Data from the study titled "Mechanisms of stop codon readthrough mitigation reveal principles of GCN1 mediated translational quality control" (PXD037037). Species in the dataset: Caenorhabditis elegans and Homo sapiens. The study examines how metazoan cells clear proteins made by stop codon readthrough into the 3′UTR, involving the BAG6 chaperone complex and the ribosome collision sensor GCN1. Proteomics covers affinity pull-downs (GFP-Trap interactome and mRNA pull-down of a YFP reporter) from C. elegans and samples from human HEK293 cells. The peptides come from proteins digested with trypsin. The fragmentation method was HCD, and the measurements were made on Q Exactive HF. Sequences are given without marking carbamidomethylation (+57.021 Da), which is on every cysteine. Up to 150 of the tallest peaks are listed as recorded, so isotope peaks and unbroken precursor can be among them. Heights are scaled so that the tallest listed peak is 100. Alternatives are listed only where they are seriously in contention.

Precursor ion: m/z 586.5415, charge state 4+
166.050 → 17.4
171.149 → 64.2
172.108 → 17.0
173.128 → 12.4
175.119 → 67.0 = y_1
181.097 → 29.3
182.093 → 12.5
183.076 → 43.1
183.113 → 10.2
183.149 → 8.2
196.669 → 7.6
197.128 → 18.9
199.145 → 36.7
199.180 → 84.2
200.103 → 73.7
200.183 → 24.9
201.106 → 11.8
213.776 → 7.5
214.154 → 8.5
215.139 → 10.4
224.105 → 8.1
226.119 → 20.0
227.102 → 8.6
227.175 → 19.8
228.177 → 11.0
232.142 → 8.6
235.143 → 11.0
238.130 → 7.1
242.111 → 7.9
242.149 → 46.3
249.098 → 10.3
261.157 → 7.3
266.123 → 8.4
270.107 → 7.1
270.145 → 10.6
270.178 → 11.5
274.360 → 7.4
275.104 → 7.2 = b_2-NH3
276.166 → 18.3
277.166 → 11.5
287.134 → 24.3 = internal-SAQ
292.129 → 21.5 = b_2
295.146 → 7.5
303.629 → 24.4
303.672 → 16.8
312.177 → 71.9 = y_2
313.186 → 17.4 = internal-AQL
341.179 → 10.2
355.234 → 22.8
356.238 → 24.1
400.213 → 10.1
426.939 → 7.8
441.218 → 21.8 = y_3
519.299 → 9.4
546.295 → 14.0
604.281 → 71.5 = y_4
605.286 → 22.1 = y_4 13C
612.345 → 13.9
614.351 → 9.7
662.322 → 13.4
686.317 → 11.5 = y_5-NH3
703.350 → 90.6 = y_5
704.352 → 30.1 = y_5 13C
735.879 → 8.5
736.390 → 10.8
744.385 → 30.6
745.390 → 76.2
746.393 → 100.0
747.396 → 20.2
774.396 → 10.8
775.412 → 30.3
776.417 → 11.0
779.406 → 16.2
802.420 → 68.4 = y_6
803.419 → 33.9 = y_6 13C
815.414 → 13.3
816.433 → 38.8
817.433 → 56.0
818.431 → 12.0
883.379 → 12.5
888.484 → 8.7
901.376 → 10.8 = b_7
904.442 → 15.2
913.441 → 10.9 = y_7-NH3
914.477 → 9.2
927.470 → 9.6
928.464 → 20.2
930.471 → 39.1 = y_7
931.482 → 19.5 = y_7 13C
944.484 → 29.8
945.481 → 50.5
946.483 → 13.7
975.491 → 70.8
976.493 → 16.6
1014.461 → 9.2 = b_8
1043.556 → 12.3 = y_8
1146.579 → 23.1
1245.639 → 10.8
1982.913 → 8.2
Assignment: YQQHQESLSAQLQVVYEHR (99%)
Modified residues: none | Chemical formula: C102H155N31O33 | Monoisotopic mass: 2342.1404 Da | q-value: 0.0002 | Protein match: Golgi integral membrane protein 4 (GOLIM4, O00461) | Organism: Homo sapiens | Stretches of unproven order: Y1-Q2, Q3-S7, S9-Q11